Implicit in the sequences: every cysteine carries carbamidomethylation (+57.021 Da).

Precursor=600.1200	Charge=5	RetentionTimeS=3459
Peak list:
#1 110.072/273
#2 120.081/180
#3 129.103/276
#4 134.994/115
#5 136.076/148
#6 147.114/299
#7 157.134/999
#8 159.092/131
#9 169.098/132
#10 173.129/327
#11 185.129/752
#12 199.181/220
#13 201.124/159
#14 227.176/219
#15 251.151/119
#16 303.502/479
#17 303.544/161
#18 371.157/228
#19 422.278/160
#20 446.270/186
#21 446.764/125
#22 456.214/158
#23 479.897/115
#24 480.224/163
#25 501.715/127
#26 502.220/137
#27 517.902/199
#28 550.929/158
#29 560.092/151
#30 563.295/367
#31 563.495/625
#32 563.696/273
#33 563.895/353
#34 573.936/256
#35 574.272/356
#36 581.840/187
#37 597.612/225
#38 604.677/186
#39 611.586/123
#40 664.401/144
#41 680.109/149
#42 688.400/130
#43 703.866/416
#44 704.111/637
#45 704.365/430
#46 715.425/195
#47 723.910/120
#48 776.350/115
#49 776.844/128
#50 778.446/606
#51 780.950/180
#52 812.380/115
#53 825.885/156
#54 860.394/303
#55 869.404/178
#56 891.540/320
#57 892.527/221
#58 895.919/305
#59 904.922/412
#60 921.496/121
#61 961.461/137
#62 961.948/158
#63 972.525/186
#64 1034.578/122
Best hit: LAPASDHHIEDLHNAGGVSAIINELFKK
How sure: fairly confident, 90%
Elemental formula: C133H210N38O41
Monoisotopic mass: 2995.5516 Da
Bond coverage: 11 of 27
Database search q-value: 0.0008
Precursor neutral mass: 2995.564 Da
Peak assignments: 110.072 = immonium H, 120.081 = immonium F, 129.103 = y1-H2O, 147.114 = y1, 157.134 = a2, 185.129 = b2, 371.157 = internal-PASD, 422.278 = y3, 446.270 = y7²⁺, 480.224 = internal-DLHN, 563.295 = y26⁵⁺, 563.495 = y26⁵⁺ M+1, 563.696 = y26⁵⁺ M+2, 563.895 = y26⁵⁺ M+3, 581.840 = y10²⁺, 664.401 = y5, 688.400 = y13²⁺, 723.910 = y14²⁺, 778.446 = y6, 780.950 = y15²⁺, 891.540 = y7, 961.461 = b19²⁺

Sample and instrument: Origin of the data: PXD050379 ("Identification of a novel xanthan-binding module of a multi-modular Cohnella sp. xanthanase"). The biological material was derived from Cohnella sp. Sample details: strain: 56 VKM B-36720; genome: JAZDQE000000000; material: culture supernatant (secretome); extract: in-gel tryptic digest. The protease here was trypsin. Instrument = Q Exactive HF; fragmentation = HCD.